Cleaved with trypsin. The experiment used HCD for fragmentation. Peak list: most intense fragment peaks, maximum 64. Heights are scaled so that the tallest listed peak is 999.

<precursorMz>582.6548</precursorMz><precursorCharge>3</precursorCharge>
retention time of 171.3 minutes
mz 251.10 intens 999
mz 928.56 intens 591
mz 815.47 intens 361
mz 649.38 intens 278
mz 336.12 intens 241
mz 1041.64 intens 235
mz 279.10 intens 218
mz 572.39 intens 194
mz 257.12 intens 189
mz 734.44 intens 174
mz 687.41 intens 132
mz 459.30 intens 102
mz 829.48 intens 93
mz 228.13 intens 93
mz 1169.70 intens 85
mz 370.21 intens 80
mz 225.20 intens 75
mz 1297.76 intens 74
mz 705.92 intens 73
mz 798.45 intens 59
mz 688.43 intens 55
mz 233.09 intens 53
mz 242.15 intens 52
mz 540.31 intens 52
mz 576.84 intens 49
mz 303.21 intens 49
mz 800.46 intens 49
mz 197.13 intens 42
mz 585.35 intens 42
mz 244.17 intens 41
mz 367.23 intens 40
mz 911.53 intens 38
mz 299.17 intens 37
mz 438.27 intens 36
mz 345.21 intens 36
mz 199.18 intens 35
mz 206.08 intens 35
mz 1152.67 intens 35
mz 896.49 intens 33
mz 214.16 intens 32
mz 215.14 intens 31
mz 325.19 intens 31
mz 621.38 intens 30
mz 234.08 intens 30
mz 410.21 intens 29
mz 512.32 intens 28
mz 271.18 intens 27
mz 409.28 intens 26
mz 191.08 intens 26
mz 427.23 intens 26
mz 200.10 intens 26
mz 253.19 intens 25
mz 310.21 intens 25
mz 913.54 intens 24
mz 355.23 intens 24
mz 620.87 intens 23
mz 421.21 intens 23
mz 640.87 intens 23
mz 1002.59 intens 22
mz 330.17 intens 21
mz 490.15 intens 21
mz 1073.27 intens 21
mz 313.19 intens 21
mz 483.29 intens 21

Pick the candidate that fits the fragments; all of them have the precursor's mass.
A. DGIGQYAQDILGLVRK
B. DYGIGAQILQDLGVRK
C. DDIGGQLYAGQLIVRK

Final answer: B, DYGIGAQILQDLGVRK. Matched b and y ion counts: 3 for A, 16 for B and 1 for C.

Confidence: confident, 99%
Identified fragments:
303.21: y2
459.30: y4
572.39: y5
687.41: y6
815.47: y7
928.56: y8
1041.64: y9
1169.70: y10
585.35: y10^2
620.87: y11^2
1297.76: y12
649.38: y12^2
705.92: y13^2
734.44: y14^2
279.10: b2
336.12: b3
798.45: y7-NH3
911.53: y8-NH3
512.32: y9-H2O^2
1152.67: y10-NH3
576.84: y10-NH3^2
640.87: y12-NH3^2
251.10: a2
200.10: AQ internal
214.16: QI-CO internal
228.13: GIG internal
242.15: QI internal
257.12: GAQ internal
299.17: GIGA internal
313.19: AQI internal
355.23: QIL internal
370.21: IGAQ internal
483.29: QILQ internal
621.38: y11^2 iso1